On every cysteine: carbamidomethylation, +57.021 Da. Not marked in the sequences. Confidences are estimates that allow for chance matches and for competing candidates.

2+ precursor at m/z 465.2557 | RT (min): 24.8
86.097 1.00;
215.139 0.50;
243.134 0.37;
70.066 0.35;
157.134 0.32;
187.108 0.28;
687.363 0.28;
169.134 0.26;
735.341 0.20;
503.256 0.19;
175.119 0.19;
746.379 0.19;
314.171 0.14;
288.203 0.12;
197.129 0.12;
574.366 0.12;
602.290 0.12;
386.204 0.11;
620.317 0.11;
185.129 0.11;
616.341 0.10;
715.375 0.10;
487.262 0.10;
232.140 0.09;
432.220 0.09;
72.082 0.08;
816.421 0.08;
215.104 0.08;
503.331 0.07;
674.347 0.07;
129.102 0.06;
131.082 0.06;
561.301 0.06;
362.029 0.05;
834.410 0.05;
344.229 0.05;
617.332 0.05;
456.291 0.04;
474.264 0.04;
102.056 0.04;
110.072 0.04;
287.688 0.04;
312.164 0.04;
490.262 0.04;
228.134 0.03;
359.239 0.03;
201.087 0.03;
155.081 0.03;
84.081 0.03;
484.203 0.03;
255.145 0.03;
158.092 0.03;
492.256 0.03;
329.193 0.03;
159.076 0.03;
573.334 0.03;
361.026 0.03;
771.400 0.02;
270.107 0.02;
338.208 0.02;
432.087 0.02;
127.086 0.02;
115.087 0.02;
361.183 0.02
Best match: IEALAAEGR [almost certain]
PTMs: none
Elemental formula: C39H68N12O14
Calculated mass: 928.4978 Da
Precursor error: -1.0 ppm
Matched intensity: 40%
Bond coverage: 8 of 8
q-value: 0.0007
Source protein: Glutamate-1-semialdehyde aminotransferase (Aminomutase), PLP-dependent (FRAAL6024, Q0RD26)
Residues: 228-236
Species: Frankia alni
Precursor neutral mass: 928.497 Da
Order not shown by the fragments: none
Annotated peaks: 86.097 -> imm. L/I, 102.056 -> imm. E, 158.092 -> y1-NH3+, 175.119 -> y1+, 215.139 -> a2+, 232.140 -> y2+, 243.134 -> b2+, 314.171 -> b3+, 361.183 -> y3+, 432.220 -> y4+, 503.256 -> y5+, 616.341 -> y6+, 816.421 -> y8+

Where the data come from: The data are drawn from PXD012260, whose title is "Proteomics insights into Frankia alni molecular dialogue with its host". Origin (species): Frankia alni ACN14a. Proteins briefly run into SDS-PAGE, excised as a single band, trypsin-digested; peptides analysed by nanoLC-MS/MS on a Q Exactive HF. The sample: strain: ACN14a. For digestion, trypsin was used.